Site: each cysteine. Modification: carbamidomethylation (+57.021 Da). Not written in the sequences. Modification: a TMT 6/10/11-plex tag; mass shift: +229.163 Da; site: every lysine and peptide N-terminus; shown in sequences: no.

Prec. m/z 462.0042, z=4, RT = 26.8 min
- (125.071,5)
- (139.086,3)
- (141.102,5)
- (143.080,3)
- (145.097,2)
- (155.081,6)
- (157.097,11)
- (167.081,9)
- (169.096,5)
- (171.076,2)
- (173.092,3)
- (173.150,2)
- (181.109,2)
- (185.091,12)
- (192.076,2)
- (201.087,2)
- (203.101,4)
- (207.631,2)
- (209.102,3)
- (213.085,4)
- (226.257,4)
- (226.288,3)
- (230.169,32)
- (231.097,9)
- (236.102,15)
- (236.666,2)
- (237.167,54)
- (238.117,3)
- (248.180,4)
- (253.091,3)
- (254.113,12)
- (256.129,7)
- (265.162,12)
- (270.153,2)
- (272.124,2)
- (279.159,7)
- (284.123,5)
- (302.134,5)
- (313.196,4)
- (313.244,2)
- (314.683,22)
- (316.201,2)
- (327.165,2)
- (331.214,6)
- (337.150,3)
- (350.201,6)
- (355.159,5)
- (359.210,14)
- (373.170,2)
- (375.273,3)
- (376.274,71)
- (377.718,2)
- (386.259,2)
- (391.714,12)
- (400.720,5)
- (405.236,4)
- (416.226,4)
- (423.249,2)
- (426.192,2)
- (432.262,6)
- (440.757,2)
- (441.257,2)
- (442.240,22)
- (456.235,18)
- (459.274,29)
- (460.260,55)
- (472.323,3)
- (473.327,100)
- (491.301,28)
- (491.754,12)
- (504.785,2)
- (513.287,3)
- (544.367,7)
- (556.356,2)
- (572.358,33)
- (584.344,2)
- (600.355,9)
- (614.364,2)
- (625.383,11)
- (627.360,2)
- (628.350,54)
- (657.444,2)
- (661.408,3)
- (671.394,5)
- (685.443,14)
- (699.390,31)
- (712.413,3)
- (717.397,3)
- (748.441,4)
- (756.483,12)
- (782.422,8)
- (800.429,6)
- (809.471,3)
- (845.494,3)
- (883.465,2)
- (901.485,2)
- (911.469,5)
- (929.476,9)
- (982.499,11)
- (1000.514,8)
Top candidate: ETPAATEAPSSTPK
How sure: 99%
Lower-ranked matches: none close
Modifications: only the fixed ones
Elemental formula: C74[13C]8H135N17[15N]2O28
Calculated monoisotopic mass: 1843.9933 Da
Error: -3.0 ppm
Cleavages seen: 11 of 13
Protein: Brain acid soluble protein 1 (BASP1, P80723)
Species: Homo sapiens
Measured neutral mass: 1843.988 Da
Assignments:
m/z 376.274: y1
m/z 473.327: y2
m/z 237.167: y2^2
m/z 661.408: y4
m/z 748.441: y5
m/z 845.494: y6
m/z 423.249: y6^2
m/z 359.210: b1
m/z 460.260: b2
m/z 628.350: b4
m/z 699.390: b5
m/z 800.429: b6
m/z 929.476: b7
m/z 1000.514: b8
m/z 782.422: b6-H2O
m/z 911.469: b7-H2O
m/z 982.499: b8-H2O
m/z 432.262: a2
m/z 600.355: a4
m/z 671.394: a5
m/z 901.485: a7
m/z 141.102: internal-PA-CO
m/z 143.080: internal-AA
m/z 145.097: internal-AT-CO
m/z 155.081: internal-AT-H2O
m/z 157.097: internal-PS-CO
m/z 167.081: internal-PS-H2O
m/z 169.096: internal-PA
m/z 173.092: internal-AT
m/z 185.091: internal-PS
m/z 201.087: internal-EA
m/z 203.101: internal-TE-CO
m/z 213.085: internal-TE-H2O
m/z 231.097: internal-TE
m/z 238.117: internal-APS-H2O
m/z 254.113: internal-PSS-H2O
m/z 256.129: internal-APS
m/z 272.124: internal-PSS
m/z 284.123: internal-ATE-H2O
m/z 302.134: internal-ATE
m/z 373.170: internal-AATE
m/z 230.169: intact tag

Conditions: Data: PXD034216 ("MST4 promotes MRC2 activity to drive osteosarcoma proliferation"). The specimen is from Homo sapiens. Peptides were produced with trypsin as the protease. The spectra come from Orbitrap Fusion, and fragmentation was by HCD.